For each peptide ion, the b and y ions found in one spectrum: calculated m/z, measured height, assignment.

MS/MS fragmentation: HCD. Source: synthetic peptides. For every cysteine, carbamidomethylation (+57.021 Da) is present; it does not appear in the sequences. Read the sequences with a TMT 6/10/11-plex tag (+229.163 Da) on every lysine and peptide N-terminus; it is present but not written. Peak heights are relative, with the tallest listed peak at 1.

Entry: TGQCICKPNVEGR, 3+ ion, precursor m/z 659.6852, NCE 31
873.458	1.00 [b11++]
232.140	0.74 [y2+]
653.854	0.72 [b7++]
671.347	0.30 [y6+]
901.968	0.28 [b12++]
823.919	0.23 [y12++]
759.402	0.17 [b9++]
808.936	0.16 [b10++]
175.119	0.15 [y1+]
676.329	0.12 [b4+]
594.821	0.10 [y8++]
331.218	0.09 [b1+]
516.298	0.08 [b3+]
651.364	0.08 [y9++]
731.379	0.08 [y10++]
789.413	0.07 [b5+]
949.443	0.05 [b6+]
1188.636	0.05 [y8+]
361.183	0.04 [y3+]
388.239	0.04 [b2+]
514.806	0.04 [y7++]
460.251	0.03 [y4+]
1028.605	0.02 [y7+]
1306.701	0.02 [b7+]
574.294	0.01 [y5+]

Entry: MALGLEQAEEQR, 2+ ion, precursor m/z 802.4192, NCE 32
303.178	1.00 [y2+]
432.248	0.96 [b2+]
361.211	0.93 [b1+]
1059.506	0.90 [y9+]
1172.618	0.90 [b9+]
1243.628	0.80 [y11+]
545.332	0.73 [b3+]
844.480	0.65 [b6+]
175.119	0.56 [y1+]
715.437	0.56 [b5+]
602.353	0.54 [b4+]
760.358	0.42 [y6+]
972.539	0.39 [b7+]
1301.661	0.38 [b10+]
1043.576	0.31 [b8+]
889.401	0.29 [y7+]
1429.719	0.20 [b11+]
632.300	0.17 [y5+]
1002.485	0.16 [y8+]
561.263	0.08 [y4+]

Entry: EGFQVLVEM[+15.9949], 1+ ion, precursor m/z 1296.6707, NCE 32
903.514	1.00 [b6+]
790.430	0.96 [b5+]
691.361	0.87 [b4+]
1002.582	0.56 [b7+]
1131.625	0.30 [b8+]
563.303	0.23 [b3+]
359.213	0.11 [b1+]
416.234	0.06 [b2+]
166.053	0.01 [y1+]
295.096	0.01 [y2+]

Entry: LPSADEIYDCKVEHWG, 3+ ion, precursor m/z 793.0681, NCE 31
990.013	1.00 [b13++]
343.254	0.57 [b1+]
842.446	0.51 [b6+]
399.178	0.37 [y3+]
768.379	0.34 [y10++]
925.492	0.33 [b12++]
875.958	0.29 [b11++]
1017.975	0.27 [y15++]
1058.543	0.25 [b14++]
713.403	0.24 [b5+]
955.530	0.24 [b7+]
572.792	0.20 [y7++]
262.119	0.15 [y2+]
1233.620	0.15 [b9+]
711.837	0.13 [y9++]
528.220	0.10 [y4+]
598.376	0.08 [b4+]
1422.667	0.08 [y9+]
630.306	0.07 [y8++]
832.901	0.07 [y11++]
1259.604	0.07 [y8+]
627.289	0.05 [y5+]
1144.577	0.05 [y7+]
1118.593	0.04 [b8+]
969.449	0.03 [y14++]
492.777	0.02 [y6++]

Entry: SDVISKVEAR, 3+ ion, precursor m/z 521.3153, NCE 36
658.895	1.00 [b8++]
175.119	0.59 [y1+]
565.858	0.56 [y8++]
246.156	0.51 [y2+]
432.229	0.49 [b2+]
544.839	0.43 [b6++]
694.414	0.43 [b9++]
531.298	0.31 [b3+]
594.374	0.31 [b7++]
623.372	0.15 [y9++]
516.324	0.14 [y7++]
644.382	0.13 [b4+]
317.202	0.07 [b1+]
459.782	0.06 [y6++]
474.267	0.06 [y4+]
918.557	0.06 [y6+]
1031.641	0.05 [y7+]
731.414	0.04 [b5+]
375.199	0.03 [y3+]

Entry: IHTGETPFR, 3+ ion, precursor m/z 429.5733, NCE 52
343.254	1.00 [b1+]
175.119	0.64 [y1+]
240.660	0.22 [b2++]
419.240	0.19 [y3+]
322.187	0.15 [y2+]
480.313	0.15 [b2+]
520.288	0.05 [y4+]
210.124	0.04 [y3++]
291.184	0.04 [b3++]
319.695	0.03 [b4++]
706.352	0.02 [y6+]

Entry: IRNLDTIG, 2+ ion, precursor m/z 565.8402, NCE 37
421.258	1.00 [b5++]
471.782	0.29 [b6++]
841.509	0.12 [b5+]
528.324	0.10 [b7++]
942.557	0.08 [b6+]
189.123	0.06 [y2+]
343.254	0.02 [b1+]
363.745	0.02 [b4++]
726.482	0.02 [b4+]
788.426	0.02 [y7+]
499.355	0.01 [b2+]

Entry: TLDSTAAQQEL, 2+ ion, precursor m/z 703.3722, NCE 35
818.446	1.00 [b6+]
889.483	0.81 [b7+]
747.409	0.61 [b5+]
559.329	0.35 [b3+]
1017.541	0.35 [b8+]
646.361	0.20 [b4+]
132.102	0.17 [y1+]
331.218	0.08 [b1+]
444.302	0.08 [b2+]
1145.600	0.06 [b9+]
389.203	0.05 [y3+]
261.145	0.03 [y2+]

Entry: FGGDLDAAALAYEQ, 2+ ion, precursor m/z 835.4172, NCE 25
1047.531	1.00 [b9+]
1231.652	0.98 [b11+]
1160.615	0.72 [b10+]
147.076	0.58 [y1+]
439.182	0.44 [y3+]
976.494	0.42 [b8+]
276.119	0.40 [y2+]
1394.715	0.37 [b12+]
510.219	0.23 [y4+]
834.419	0.23 [b6+]
905.457	0.21 [b7+]
1523.758	0.14 [b13+]
623.304	0.12 [y5+]
606.308	0.09 [b4+]
694.341	0.07 [y6+]
719.393	0.05 [b5+]

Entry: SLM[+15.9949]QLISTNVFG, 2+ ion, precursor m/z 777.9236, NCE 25
931.548	1.00 [b6+]
818.464	0.50 [b5+]
1233.671	0.20 [b9+]
223.108	0.18 [y2+]
1018.580	0.18 [b7+]
705.380	0.12 [b4+]
1332.740	0.10 [b10+]
577.322	0.08 [b3+]
1119.628	0.05 [b8+]

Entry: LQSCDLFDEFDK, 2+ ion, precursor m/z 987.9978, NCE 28
376.276	1.00 [y1+]
767.414	0.50 [y4+]
833.402	0.50 [b5+]
343.254	0.25 [b1+]
1208.582	0.25 [b8+]

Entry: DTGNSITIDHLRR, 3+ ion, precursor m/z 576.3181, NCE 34
291.185	1.00 [y4++]
175.119	0.33 [y1+]
704.341	0.23 [b5+]
776.918	0.17 [b12++]
1146.584	0.17 [b9+]
617.309	0.14 [b4+]
691.879	0.11 [y12++]
581.363	0.10 [y4+]
817.425	0.06 [b6+]
345.197	0.05 [b1+]
918.473	0.05 [b7+]
348.699	0.04 [y5++]
503.266	0.04 [b3+]
696.390	0.04 [y5+]
405.241	0.03 [y6++]
446.245	0.03 [b2+]
455.764	0.03 [y7++]
698.867	0.03 [b11++]
910.522	0.03 [y7+]
331.220	0.02 [y2+]
444.304	0.02 [y3+]
642.325	0.02 [b10++]
809.474	0.02 [y6+]
512.307	0.01 [y8++]
555.823	0.01 [y9++]

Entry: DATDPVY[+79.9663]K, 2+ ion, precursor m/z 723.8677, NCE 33
632.309	1.00 [b4+]
815.427	0.76 [y4+]
345.197	0.19 [b1+]
376.276	0.09 [y1+]
416.234	0.09 [b2+]
517.282	0.09 [b3+]
619.305	0.07 [y2+]
930.453	0.04 [y5+]
1102.538	0.04 [y7+]
828.430	0.03 [b6+]
1031.501	0.03 [y6+]
408.217	0.02 [y4++]
718.374	0.01 [y3+]
729.362	0.01 [b5+]
1071.460	0.01 [b7+]